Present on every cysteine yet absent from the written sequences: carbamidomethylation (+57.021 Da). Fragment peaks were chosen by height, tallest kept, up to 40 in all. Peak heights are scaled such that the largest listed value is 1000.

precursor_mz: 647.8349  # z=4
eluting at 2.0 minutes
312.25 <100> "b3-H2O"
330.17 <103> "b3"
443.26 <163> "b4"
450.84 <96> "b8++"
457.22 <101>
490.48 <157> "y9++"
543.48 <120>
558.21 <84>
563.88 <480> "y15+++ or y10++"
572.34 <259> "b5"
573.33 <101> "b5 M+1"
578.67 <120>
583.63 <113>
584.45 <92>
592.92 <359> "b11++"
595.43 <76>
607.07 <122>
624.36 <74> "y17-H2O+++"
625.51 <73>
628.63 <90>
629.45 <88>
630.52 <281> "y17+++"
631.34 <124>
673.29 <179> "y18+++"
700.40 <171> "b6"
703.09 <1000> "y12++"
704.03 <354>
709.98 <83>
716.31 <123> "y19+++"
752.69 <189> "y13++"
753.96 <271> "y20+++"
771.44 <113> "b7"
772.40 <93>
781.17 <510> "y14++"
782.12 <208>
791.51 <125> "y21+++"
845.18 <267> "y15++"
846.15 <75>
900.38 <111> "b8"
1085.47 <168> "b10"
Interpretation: DTLLEQAEQGVDYFTIHAGVLLR
Certainty: confident
Alternatives: none found
Molecular formula: C116H182N30O37
Monoisotopic mass: 2587.3282 Da
Observed mass: 2587.310 Da

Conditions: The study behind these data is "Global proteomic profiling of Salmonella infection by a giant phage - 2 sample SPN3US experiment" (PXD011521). Peptides were produced with trypsin as the protease. The instrument in this experiment was LTQ Orbitrap Velos. Low-resolution MS/MS; allow 0.5 m/z on fragment masses.